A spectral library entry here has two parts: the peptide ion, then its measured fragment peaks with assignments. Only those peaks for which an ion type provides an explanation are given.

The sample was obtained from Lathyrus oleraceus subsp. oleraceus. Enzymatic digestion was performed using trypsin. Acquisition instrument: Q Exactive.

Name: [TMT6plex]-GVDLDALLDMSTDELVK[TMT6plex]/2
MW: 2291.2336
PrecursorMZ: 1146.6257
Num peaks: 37
201.124 2 internal DL-CO
219.080 2 internal MS
229.118 3 internal DL
230.170 64 intact tag
245.077 3 internal DE
259.197 6 a1
287.191 23 b1
300.155 3 internal LDA
342.202 2 internal LLD
344.145 2 internal DLD
358.264 22 a2
376.275 54 y1
386.259 17 b2
415.182 3 internal DLDA
475.344 24 y2
501.287 89 b3
586.377 3 a4
588.428 15 y3
614.371 12 b4
699.457 4 y4-H2O
711.384 2 b5-H2O
717.471 17 y4
729.398 100 b5
772.439 5 a6
800.435 47 b6
832.498 4 y5
885.525 12 a7
913.519 27 b7
933.543 5 y6
1020.577 2 y7
1026.604 10 b8
1141.630 28 b9
1151.620 9 y8
1266.645 4 y9
1272.680 3 b10
1379.737 3 y10
1563.849 3 y12
P(correct): 0.99